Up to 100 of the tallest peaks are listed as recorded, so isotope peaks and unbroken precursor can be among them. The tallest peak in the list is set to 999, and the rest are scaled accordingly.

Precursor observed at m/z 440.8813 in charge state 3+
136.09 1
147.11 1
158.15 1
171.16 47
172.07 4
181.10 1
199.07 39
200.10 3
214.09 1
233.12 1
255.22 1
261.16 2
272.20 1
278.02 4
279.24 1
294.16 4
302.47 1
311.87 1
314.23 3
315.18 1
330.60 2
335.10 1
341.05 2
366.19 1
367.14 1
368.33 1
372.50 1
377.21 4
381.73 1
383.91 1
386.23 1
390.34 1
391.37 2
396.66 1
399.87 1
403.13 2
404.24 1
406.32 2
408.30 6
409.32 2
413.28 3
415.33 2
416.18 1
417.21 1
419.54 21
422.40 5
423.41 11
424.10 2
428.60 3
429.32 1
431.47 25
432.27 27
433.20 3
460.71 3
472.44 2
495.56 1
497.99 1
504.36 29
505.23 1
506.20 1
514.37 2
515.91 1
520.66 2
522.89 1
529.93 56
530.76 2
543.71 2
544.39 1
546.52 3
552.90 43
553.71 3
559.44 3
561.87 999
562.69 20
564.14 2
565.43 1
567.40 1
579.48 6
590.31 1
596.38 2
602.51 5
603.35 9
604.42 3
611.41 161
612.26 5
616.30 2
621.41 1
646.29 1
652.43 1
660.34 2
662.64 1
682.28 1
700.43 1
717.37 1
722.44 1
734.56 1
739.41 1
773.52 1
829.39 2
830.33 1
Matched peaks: 171.16 is a2+, 199.07 is b2+, 431.47 is y3+, 504.36 is y8++, 552.90 is y9-H2O++, 561.87 is y9++, 611.41 is y10++
ID: VVDSM(ox)LTQHM(ox)K 90%
Mods: oxidation on M5 and oxidation on M10
Molecular formula: C54H93N15O19S2
Error: +0.5 ppm
Backbone bonds with an ion: 4 of 10
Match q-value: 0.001
Residues whose order the peaks leave open: S4-Q8, H9-K11

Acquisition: Digestion protease: trypsin. MS/MS on LTQ Orbitrap Velos, fragmentation by CID. The fragment scans are low resolution (about ±0.5 m/z).